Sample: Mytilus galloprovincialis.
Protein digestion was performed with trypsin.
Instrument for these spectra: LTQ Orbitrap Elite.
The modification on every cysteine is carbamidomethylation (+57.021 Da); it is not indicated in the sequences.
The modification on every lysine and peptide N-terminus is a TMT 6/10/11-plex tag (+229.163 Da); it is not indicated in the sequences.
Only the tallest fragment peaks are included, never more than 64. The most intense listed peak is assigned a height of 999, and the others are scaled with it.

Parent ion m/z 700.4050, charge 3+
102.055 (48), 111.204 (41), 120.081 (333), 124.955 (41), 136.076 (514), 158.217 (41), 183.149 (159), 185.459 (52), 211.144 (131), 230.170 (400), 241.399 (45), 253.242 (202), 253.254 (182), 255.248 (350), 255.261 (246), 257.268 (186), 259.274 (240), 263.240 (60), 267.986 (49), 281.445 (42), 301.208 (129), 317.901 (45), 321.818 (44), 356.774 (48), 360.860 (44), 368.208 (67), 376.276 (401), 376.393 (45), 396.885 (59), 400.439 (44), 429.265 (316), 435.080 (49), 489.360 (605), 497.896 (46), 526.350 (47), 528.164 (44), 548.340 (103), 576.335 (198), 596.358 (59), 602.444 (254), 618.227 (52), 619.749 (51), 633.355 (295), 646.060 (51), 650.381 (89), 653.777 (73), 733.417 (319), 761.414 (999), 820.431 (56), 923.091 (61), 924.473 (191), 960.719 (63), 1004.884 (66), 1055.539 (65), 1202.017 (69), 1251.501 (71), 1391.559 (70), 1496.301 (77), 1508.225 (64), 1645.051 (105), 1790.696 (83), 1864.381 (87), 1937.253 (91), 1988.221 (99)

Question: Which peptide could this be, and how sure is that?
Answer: AQFGQYLSEFPLIK [0.99]

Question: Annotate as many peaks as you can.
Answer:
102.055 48 imm. E
111.204 41 unknown
120.081 333 imm. F
124.955 41 unknown
136.076 514 imm. Y
158.217 41 unknown
183.149 159 internal PL-CO
185.459 52 unknown
211.144 131 internal PL
230.170 400 intact tag
241.399 45 unknown
253.242 202 unknown
253.254 182 unknown
255.248 350 unknown
255.261 246 unknown
257.268 186 unknown
259.274 240 unknown
263.240 60 unknown
267.986 49 unknown
281.445 42 unknown
301.208 129 b(1)
317.901 45 unknown
321.818 44 unknown
356.774 48 unknown
360.860 44 unknown
368.208 67 unknown
376.276 401 y(1)
376.393 45 unknown
396.885 59 unknown
400.439 44 unknown
429.265 316 b(2)
435.080 49 unknown
489.360 605 y(2)
497.896 46 unknown
526.350 47 unknown
528.164 44 unknown
548.340 103 a(3)
576.335 198 b(3)
596.358 59 unknown
602.444 254 y(3)
618.227 52 unknown
619.749 51 unknown
633.355 295 b(4)
646.060 51 unknown
650.381 89 unknown
653.777 73 unknown
733.417 319 a(5)
761.414 999 b(5)
820.431 56 unknown
923.091 61 unknown
924.473 191 b(6)
960.719 63 unknown
1004.884 66 unknown
1055.539 65 unknown
1202.017 69 unknown
1251.501 71 unknown
1391.559 70 unknown
1496.301 77 unknown
1508.225 64 unknown
1645.051 105 unknown
1790.696 83 unknown
1864.381 87 unknown
1937.253 91 unknown
1988.221 99 unknown

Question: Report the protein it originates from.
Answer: Acyl-CoA dehydrogenase family member 9 (MGAL_10B005387, A0A8B6GUY1), residues 357 to 370.

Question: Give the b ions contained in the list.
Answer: b1, b2, b3, b4, b5 and b6.

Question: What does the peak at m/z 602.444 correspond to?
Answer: m/z 602.444: y(3), the last 3 residues (LIK), charge 1+.

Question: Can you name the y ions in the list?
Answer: y1, y2 and y3.